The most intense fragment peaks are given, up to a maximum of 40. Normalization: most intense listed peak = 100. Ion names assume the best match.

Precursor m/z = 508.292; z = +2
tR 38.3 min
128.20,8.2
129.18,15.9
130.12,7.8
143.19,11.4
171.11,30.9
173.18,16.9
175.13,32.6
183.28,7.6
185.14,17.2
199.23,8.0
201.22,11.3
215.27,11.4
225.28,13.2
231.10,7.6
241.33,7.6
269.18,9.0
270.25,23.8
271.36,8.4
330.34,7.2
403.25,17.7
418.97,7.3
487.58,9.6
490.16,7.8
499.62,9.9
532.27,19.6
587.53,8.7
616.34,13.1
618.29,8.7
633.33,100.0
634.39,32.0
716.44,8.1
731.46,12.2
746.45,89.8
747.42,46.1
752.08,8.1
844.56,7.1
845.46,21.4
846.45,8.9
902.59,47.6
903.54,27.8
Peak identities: 175.13 is y1 +R; 403.25 is y3 +VE; 532.27 is y4 +E; 633.33 is y5 +T; 746.45 is y6 +I; 845.46 is y7 +V; 902.59 is y8 +G; 171.11 is b2 +LG; 270.25 is b3 +V; 616.34 is y5-NH3; 143.19 is a2; 499.62 is precursor-H2O++; 634.39 is y5 isotope; 747.42 is y6 isotope; 846.45 is y7 isotope; 903.54 is y8 isotope
Call: LGVITEVER (very strong, 99%)
Elemental formula: C44H78N12O15
Monoisotopic mass: 1014.5710 Da
Intensity explained: 69%
Bonds covered: 7 of 8
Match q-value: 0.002
Precursor neutral mass: 1014.569 Da

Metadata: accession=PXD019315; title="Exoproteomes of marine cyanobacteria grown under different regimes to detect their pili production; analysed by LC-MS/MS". Organism of origin: Synechococcus sp. Conditions of this sample: strain: WH7803; genotype: wild type; medium: ASW medium. The digesting enzyme was trypsin. Spectra from Orbitrap Fusion, fragmentation method HCD. Expect fragment mass errors of up to 0.5 m/z.